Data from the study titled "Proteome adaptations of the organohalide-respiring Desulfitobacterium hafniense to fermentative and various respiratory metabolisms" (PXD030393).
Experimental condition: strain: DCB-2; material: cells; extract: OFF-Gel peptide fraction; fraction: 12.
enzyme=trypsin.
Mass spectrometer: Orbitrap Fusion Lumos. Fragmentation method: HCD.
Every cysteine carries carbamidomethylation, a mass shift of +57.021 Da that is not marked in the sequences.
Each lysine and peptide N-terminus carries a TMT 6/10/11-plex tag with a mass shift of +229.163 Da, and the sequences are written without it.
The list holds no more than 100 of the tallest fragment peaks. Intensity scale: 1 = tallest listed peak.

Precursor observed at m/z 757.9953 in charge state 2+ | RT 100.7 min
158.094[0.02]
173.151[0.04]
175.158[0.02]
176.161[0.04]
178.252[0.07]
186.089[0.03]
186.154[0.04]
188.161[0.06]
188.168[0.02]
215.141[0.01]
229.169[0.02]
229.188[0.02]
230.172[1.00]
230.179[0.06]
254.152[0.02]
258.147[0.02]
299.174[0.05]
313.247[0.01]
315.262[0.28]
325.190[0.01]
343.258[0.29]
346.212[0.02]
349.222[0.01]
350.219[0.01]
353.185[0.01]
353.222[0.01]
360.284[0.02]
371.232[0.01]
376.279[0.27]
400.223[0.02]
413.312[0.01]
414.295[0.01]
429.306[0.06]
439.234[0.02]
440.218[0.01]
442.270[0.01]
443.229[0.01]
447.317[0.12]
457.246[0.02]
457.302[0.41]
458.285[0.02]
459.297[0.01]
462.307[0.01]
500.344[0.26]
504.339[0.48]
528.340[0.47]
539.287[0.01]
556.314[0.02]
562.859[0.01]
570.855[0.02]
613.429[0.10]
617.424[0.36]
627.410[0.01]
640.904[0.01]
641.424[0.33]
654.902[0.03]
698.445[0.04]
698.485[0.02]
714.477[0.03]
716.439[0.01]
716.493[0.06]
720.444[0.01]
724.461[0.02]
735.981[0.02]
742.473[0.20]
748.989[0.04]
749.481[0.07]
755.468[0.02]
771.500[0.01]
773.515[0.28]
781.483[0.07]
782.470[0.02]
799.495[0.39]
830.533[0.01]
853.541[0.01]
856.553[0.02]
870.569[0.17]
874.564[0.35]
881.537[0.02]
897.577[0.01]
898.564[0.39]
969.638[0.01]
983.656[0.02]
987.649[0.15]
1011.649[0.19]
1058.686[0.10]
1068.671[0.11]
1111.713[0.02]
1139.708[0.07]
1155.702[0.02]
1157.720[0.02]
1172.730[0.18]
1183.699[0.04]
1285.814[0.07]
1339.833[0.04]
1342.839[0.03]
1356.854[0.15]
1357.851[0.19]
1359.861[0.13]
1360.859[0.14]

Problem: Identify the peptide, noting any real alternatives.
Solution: INALTGVIGAK
P(correct): 99%

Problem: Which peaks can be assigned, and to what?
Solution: intact tag at 230.172, y3 at 504.339, b3 at 528.340, b2 at 457.302, b7 at 898.564, b6 at 799.495, y4 at 617.424, y7 at 874.564, b4 at 641.424, b1 at 343.258, a1 at 315.262, y6 at 773.515, y1 at 376.279, a3 at 500.344, b5 at 742.473, b8 at 1011.649, y10 at 1172.730, a7 at 870.569, y8 at 987.649, y2 at 447.317, b9 at 1068.671, a4 at 613.429, y9 at 1058.686, prec-NH3++ at 749.481, b6-H2O at 781.483, b10 at 1139.708, y5 at 716.493, a2 at 429.306, int(NAL) at 299.174, prec-H2O++ at 748.989, a5 at 714.477, int(NA) at 186.089, int(TGV) at 258.147, b6-NH3 at 782.470, b7-NH3 at 881.537, y10-NH3 at 1155.702, y7-H2O at 856.553, b5-H2O at 724.461, int(NA-CO) at 158.094, a8 at 983.656, a10 at 1111.713, int(NALT) at 400.223, int(LTGV) at 371.232, a6 at 771.500, y8-H2O at 969.638, int(LT) at 215.141

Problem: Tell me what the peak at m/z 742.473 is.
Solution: m/z 742.473: b5, the first 5 residues (INALT), charge 1+.

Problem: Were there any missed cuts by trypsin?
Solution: No missed cleavages.